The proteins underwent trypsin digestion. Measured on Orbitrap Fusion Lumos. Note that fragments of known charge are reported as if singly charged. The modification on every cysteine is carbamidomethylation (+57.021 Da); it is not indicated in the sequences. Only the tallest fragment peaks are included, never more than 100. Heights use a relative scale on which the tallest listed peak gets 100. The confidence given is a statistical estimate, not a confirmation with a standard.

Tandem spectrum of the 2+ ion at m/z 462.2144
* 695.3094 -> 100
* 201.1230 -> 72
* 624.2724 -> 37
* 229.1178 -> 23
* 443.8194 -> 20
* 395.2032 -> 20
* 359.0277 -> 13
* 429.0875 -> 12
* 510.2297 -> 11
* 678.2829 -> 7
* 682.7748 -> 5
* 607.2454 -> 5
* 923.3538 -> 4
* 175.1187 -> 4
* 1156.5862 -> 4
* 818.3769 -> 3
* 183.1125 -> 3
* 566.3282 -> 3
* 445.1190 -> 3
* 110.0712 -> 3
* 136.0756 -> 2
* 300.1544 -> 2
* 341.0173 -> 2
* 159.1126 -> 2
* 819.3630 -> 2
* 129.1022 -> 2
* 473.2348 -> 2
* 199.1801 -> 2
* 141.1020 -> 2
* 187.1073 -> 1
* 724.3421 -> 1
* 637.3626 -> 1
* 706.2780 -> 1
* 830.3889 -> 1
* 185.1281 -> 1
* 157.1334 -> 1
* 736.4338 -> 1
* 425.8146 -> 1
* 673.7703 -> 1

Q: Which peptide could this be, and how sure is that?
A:
#1 DLANDGYR [confident, 99%]

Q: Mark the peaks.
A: immonium Y = 136.08, int LA-CO = 157.13, y1 = 175.12, int LA = 185.13, a2 = 201.12, b2 = 229.12, b3 = 300.15, y3 = 395.20, y4 = 510.23, y5-NH3 = 607.25, y5 = 624.27, y6-NH3 = 678.28, y6 = 695.31

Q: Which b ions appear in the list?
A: b2 and b3.

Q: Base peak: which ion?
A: m/z 695.3094, ion y6, the last 6 residues (ANDGYR), charge 1+.

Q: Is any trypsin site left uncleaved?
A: No missed sites.